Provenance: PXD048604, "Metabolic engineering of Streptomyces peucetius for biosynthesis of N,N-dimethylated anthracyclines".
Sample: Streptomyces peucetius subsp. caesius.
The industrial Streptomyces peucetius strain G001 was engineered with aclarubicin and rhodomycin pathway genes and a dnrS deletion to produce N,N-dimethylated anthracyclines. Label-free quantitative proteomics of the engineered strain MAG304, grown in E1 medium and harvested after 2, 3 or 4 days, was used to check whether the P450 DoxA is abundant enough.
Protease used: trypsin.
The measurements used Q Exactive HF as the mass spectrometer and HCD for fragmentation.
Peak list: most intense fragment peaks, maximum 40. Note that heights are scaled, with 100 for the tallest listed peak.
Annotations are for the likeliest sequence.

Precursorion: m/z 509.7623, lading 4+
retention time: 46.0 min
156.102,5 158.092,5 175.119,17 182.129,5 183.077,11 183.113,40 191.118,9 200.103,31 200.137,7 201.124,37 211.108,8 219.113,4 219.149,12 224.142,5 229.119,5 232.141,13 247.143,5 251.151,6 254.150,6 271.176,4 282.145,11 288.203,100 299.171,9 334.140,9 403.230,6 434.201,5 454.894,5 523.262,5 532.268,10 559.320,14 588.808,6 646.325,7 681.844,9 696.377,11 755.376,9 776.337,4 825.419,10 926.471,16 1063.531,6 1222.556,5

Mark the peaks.
- 175.119: y1
- 288.203: y2
- 403.230: y3
- 559.320: y5
- 696.377: y6
- 825.419: y7
- 926.471: y8
- 1063.531: y9
- 532.268: y9++
- 588.808: y10++
- 646.325: y11++
- 681.844: y12++
- 454.894: y12+++
- 755.376: y13++
- 229.119: b2
- 158.092: y1-NH3
- 271.176: y2-NH3
- 523.262: y9-H2O++
- 211.108: b2-H2O
- 282.145: b3-H2O
- 201.124: a2
- 191.118: int. FA-CO
- 200.103: int. AQ
- 219.113: int. FA
- 219.149: int. VF-CO
- 247.143: int. VF
- 251.151: int. LH
- 299.171: int. VAQ
- 334.140: int. FAD

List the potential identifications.
EVAQVFADLHTEHGVDLR - 99%

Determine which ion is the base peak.
The peak at m/z 288.203 is assigned to y2, which represents the last 2 residues (LR), charge 1+.

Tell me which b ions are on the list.
b2.

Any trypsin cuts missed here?
No missed sites.

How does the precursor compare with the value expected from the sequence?
A theoretical m/z of 509.7604 puts the error at +3.8 ppm.